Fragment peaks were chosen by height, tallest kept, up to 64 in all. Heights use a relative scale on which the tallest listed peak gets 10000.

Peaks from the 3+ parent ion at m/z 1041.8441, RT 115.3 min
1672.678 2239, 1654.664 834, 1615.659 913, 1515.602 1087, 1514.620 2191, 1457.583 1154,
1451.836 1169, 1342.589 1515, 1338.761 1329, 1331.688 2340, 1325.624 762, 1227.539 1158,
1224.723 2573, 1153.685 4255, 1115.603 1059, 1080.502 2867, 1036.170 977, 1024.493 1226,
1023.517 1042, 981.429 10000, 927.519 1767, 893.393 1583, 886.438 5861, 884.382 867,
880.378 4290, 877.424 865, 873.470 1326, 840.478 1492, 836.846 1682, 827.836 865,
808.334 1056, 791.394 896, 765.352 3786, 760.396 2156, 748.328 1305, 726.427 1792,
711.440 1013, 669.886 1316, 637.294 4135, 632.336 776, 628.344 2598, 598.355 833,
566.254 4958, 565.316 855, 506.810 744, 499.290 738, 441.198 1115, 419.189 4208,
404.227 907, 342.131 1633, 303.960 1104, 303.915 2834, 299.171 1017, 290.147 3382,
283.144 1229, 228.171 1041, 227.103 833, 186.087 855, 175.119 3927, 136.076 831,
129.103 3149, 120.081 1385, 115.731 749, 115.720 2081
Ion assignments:
175.119,y(1)+
290.147,y(2)+
419.189,y(3)+
566.254,y(4)+
637.294,y(5)+
765.352,y(6)+
880.378,y(7)+
981.429,y(8)+
1080.502,y(9)+
1227.539,y(10)+
1457.583,y(12)+
1514.620,y(13)+
1615.659,y(14)+
808.334,y(14)++
1672.678,y(15)+
836.846,y(15)++
893.393,y(16)++
228.171,b(2)+
598.355,b(5)+
711.440,b(6)+
840.478,b(7)+
927.519,b(8)+
1153.685,b(10)+
1224.723,b(11)+
1338.761,b(12)+
669.886,b(12)++
1451.836,b(13)+
726.427,b(13)++
748.328,y(6)-NH3+
1654.664,y(15)-H2O+
827.836,y(15)-H2O++
884.382,y(16)-H2O++
1036.170,parent-NH3+++
186.087,AN internal
299.171,IAN internal
499.290,KLQE internal
120.081,F immonium
Proposed sequence: VKLQELESLIANLGTGDDM(+15.99)VTDQAFEDR (99%)
Modifications: oxidation on M19
Theoretical neutral mass: 3122.5078 Da
Precursor mass error: +0.9 ppm
Explained intensity: 66%
Source protein: Laminin subunit gamma-1 (Lamc1, P02468)
Protein positions: 1045-1072
Order not fixed by the main ion series: V1-K2, L3-E5

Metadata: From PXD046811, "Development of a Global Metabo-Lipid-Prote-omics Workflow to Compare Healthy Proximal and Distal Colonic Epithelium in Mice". Species: Mus musculus. MTBE/MeOH/NH4Cl extraction; protein pellet lysed in urea, reduced, alkylated, trypsin digested, C18 desalted; nanoLC Q Exactive HF-X, DDA, positive mode. Experimental condition: genotype: wild type; health: healthy. Enzyme: trypsin. How were the spectra acquired? On Q Exactive HF-X, using HCD.